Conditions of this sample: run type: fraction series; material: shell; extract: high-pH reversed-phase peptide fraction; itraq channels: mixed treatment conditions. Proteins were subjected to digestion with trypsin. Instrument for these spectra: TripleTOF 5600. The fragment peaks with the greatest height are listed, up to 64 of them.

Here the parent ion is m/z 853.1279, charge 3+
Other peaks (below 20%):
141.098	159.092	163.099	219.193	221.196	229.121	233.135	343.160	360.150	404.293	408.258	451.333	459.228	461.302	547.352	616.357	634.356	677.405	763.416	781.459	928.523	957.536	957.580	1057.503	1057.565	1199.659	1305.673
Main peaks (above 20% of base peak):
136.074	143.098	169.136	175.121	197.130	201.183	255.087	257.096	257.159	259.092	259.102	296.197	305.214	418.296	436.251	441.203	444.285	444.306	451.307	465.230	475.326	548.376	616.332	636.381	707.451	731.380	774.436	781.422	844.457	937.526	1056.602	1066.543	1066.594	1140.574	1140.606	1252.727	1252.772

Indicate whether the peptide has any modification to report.
Yes, the peptide bears an iTRAQ 8-plex tag on the N-terminus.

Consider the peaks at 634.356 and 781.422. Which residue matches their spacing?
Gap: 147.066 | Match: phenylalanine (F) | Residue mass: 147.068

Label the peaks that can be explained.
175.12 y1 +R; 444.29 y4 +GIV; 616.33 y6 +GD; 731.38 y7 +D; 844.46 y8 +I; 957.54 y9 +L; 1056.60 y10 +V; 1252.73 y12 +PV; 436.25 b1 +[+304.2054]-M; 634.36 b3 +PT; 781.42 b4 +F; 1305.67 b8; 257.16 y2-NH3; 763.42 b4-H2O; 1140.57 b7-H2O; 408.26 a1; 296.20 internal PVV; 343.16 internal GDGI; 305.21 whole tag

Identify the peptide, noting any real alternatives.
[+304.2054]-MPTFFETFPVVLIDGDGIVR (99%)

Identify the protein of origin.
Photosystem II CP47 reaction center protein (psbB, A0A191UJ98), residues 359 to 378 (shared; other genes: 5).